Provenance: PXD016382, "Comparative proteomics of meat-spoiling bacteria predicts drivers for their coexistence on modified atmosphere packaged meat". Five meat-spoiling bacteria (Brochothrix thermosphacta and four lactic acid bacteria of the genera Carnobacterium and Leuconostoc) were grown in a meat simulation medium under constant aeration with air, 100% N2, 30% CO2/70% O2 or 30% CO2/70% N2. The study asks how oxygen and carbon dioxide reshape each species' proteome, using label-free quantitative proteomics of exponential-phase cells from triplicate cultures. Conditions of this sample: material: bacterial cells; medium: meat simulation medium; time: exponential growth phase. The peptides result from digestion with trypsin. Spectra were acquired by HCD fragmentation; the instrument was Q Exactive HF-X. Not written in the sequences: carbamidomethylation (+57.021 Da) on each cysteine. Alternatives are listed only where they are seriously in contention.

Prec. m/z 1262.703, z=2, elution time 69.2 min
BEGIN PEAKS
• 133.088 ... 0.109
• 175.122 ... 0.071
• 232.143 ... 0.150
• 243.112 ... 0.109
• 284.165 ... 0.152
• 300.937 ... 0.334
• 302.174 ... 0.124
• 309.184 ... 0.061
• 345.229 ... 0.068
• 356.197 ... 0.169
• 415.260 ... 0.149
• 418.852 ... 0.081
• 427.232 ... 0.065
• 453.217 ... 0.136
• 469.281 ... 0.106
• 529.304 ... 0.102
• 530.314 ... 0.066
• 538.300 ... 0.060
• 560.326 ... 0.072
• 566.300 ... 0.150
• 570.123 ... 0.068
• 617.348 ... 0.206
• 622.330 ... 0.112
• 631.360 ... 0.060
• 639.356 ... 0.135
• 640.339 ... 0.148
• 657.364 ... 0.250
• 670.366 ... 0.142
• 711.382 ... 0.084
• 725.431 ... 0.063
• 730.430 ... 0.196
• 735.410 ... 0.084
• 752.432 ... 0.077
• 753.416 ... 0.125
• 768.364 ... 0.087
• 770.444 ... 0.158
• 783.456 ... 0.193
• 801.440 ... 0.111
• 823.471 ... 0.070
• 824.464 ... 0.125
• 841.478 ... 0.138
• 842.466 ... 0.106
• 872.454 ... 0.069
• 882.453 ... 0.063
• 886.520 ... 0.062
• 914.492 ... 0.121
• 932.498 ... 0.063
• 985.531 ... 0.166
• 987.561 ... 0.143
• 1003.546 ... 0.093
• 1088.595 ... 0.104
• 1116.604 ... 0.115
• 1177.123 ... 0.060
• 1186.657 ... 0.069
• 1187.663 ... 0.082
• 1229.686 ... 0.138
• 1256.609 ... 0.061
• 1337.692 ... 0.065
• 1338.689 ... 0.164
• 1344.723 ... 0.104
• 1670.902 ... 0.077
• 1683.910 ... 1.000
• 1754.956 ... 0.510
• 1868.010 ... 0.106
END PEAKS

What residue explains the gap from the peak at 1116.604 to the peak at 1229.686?
The step is 113.082; leucine or isoleucine (L/I) has residue mass 113.084 and matches it.

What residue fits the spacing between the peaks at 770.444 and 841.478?
The difference is 71.034, which corresponds to alanine (A), residue mass 71.037.

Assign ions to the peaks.
175.122 [y1+]; 232.143 [y2+]; 345.229 [y3+]; 530.314 [y5+]; 617.348 [y6+]; 730.430 [y7+]; 886.520 [y9+]; 987.561 [y10+]; 1116.604 [y11+]; 1229.686 [y12+]; 1344.723 [y13+]; 1683.910 [y16+]; 842.466 [y16++]; 1754.956 [y17+]; 1868.010 [y18+]; 302.174 [b3+]; 415.260 [b4+]; 529.304 [b5+]; 657.364 [b6+]; 770.444 [b7+]; 841.478 [b8+]; 284.165 [b3-H2O+]; 639.356 [b6-H2O+]; 640.339 [b6-NH3+]; 752.432 [b7-H2O+]; 753.416 [b7-NH3+]; 823.471 [b8-H2O+]; 824.464 [b8-NH3+]; 243.112 [internal-NQ]; 356.197 [internal-LNQ]; 427.232 [internal-NQIA]; 469.281 [internal-LLNQ]

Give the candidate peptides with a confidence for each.
STLLNQIAPELDLETGVISNALGR - secure

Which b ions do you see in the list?
b3, b4, b5, b6, b7 and b8.

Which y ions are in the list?
y1, y2, y3, y5, y6, y7, y9, y10, y11, y12, y13, y16, y17 and y18.

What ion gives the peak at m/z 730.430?
It is y7+ at m/z 730.430: the last 7 residues (ISNALGR), charge 1+.